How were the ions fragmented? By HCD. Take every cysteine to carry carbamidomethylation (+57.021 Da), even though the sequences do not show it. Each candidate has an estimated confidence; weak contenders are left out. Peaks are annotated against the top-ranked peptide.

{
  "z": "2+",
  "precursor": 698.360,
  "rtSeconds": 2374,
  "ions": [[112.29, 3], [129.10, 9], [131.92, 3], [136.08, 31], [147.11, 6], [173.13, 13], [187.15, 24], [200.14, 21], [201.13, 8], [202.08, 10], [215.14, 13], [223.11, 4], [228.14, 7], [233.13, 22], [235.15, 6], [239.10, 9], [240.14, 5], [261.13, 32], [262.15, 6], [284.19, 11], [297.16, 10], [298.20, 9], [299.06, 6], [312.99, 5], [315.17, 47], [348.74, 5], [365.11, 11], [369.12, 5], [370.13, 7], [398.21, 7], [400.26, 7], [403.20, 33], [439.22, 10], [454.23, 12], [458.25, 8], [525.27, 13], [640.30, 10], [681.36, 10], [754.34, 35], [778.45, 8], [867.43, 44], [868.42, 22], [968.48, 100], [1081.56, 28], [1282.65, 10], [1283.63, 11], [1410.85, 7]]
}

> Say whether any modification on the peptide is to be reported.
No reportable modification.

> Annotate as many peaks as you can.
ion	m/z
y1+ +K	147.11
y4+ +GSY	454.23
y5+ +A	525.27
y6+ +D	640.30
y7+ +N	754.34
y8+ +L	867.43
y9+ +T	968.48
y10+ +L	1081.56
y12+ +SN	1282.65
b2+ +IS	201.13
b3+ +N	315.17
y1-H2O+	129.10
b3-H2O+	297.16
a2+	173.13
internal LT-CO	187.15
internal NL-CO	200.14
internal SN	202.08
internal LT	215.14
internal NL	228.14
immonium Y	136.08

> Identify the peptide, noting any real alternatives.
- ISNLTLNDAGSYK 90%

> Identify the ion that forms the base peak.
Assignment for m/z 968.48: y9+, i.e. the last 9 residues (TLNDAGSYK), charge 1+.

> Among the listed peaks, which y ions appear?
y1, y4, y5, y6, y7, y8, y9, y10 and y12.